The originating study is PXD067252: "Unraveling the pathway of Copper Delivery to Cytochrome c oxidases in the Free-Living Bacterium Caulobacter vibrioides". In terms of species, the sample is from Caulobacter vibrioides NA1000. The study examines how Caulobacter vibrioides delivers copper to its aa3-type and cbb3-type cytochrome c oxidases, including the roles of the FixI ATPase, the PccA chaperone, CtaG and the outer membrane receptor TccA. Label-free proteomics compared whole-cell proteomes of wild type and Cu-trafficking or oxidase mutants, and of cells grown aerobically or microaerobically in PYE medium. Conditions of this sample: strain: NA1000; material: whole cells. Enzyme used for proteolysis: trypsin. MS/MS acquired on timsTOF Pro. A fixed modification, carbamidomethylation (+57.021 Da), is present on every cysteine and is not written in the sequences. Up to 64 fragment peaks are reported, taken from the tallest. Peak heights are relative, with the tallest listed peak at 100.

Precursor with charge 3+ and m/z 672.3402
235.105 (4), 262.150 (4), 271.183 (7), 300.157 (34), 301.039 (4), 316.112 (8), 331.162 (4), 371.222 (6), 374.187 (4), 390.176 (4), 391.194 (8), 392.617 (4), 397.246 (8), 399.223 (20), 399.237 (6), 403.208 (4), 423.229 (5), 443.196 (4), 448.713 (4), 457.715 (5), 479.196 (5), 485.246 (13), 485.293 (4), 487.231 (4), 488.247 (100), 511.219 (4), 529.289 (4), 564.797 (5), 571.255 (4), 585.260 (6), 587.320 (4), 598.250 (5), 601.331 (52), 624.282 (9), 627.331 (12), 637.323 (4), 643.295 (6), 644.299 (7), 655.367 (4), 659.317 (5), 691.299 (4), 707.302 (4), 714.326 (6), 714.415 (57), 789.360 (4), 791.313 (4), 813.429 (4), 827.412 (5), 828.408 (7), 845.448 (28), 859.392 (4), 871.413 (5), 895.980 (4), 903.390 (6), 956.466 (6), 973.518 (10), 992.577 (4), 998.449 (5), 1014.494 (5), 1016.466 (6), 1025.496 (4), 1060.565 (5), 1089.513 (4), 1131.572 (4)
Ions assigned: 488.25 y4, 714.42 y6, 601.33 y5, 300.16 b3, 845.45 y7, 399.22 b4, 627.33 b6, 973.52 y8, 316.11 int. DEA, 391.19 y3, 423.23 y7 2+, 827.41 b8, 1060.57 y9, 262.15 y2, 1131.57 y10
Best match: AIDVIDEAGASQMLLPESR
Reliability: almost certain
Mods: none; Calculated monoisotopic mass: 2014.0041 Da; Intensity explained: 59%; Backbone bonds with an ion: 13 of 18; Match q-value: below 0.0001; Protein's organism: Caulobacter vibrioides; Measured neutral mass: 2013.999 Da